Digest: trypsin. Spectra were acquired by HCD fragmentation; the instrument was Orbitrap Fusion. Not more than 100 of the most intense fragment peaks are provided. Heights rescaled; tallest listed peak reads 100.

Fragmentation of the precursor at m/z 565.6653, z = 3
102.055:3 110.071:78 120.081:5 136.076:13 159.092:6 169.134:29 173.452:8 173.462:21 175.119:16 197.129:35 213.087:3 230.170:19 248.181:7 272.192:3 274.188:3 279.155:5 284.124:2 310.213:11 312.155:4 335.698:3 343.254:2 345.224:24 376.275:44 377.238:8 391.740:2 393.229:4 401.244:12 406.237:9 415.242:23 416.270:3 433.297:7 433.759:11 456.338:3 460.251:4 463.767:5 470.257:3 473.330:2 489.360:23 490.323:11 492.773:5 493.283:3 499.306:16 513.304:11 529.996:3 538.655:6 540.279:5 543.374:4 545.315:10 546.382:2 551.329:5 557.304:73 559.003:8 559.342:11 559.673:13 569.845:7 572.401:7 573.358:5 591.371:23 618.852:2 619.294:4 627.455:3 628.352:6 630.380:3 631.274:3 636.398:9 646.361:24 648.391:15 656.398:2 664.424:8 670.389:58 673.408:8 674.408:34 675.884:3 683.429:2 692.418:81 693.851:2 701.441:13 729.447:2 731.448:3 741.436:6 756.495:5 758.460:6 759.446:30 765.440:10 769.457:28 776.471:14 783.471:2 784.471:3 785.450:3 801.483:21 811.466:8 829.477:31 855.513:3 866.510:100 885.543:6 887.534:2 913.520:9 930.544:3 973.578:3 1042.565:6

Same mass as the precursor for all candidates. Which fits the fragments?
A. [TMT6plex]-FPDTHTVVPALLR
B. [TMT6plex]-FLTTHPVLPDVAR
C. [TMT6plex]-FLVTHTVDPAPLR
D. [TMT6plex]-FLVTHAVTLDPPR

Option B: [TMT6plex]-FLTTHPVLPDVAR. The matched b and y ions number 2 for A, 20 for B, 3 for C and 4 for D.

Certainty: firm
Fragment matches:
m/z 110.07: immonium H
m/z 120.08: immonium F
m/z 169.13: internal PV-CO
m/z 175.12: y1
m/z 197.13: internal PV
m/z 213.09: internal PD
m/z 230.17: whole tag
m/z 279.16: y5++
m/z 310.21: internal PVL
m/z 312.16: internal PDV
m/z 335.70: y6++
m/z 345.22: y3
m/z 377.24: b1
m/z 406.24: b5-H2O++
m/z 415.24: b5++
m/z 433.76: y8++
m/z 460.25: y4
m/z 463.77: b6++
m/z 490.32: b2
m/z 493.28: y9-H2O++
m/z 513.30: b7++
m/z 540.28: y5-NH3
m/z 557.30: y5
m/z 569.85: b8++
m/z 573.36: b3-H2O
m/z 591.37: b3
m/z 664.42: a4
m/z 670.39: y6
m/z 674.41: b4-H2O
m/z 675.88: b10++
m/z 692.42: b4
m/z 769.46: y7
m/z 801.48: a5
m/z 811.47: b5-H2O
m/z 829.48: b5
m/z 866.51: y8